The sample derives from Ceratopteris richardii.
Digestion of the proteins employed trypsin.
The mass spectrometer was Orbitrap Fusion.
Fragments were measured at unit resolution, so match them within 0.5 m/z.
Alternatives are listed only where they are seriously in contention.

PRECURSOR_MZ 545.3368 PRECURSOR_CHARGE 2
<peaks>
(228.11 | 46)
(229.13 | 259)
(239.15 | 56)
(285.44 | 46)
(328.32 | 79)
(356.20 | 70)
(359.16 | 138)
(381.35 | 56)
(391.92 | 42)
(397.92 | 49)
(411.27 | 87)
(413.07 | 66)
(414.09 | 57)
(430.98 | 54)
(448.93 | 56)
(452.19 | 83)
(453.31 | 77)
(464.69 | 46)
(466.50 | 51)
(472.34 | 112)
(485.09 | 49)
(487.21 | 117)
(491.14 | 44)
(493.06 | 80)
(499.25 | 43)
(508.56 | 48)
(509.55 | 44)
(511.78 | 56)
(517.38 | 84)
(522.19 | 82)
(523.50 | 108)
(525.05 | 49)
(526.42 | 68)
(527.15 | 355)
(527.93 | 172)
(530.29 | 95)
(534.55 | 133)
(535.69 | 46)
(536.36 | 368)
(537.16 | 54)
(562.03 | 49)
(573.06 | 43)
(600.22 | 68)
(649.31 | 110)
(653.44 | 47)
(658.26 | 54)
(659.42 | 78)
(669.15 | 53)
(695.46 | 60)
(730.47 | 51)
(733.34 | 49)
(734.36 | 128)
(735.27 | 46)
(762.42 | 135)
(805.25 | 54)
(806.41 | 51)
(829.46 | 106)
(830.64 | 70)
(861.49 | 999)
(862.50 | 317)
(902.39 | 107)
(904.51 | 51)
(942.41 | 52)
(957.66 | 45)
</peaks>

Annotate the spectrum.
229.13 y(2), 734.36 y(7), 862.50 y(8), 228.11 b(2), 356.20 b(3), 649.31 b(6), 762.42 b(7), 861.49 b(8), 536.36 precursor-H2O++, 735.27 y(7) M+1

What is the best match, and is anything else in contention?
NIQPPVIVPL [0.99]

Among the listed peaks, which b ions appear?
b2, b3, b6, b7 and b8.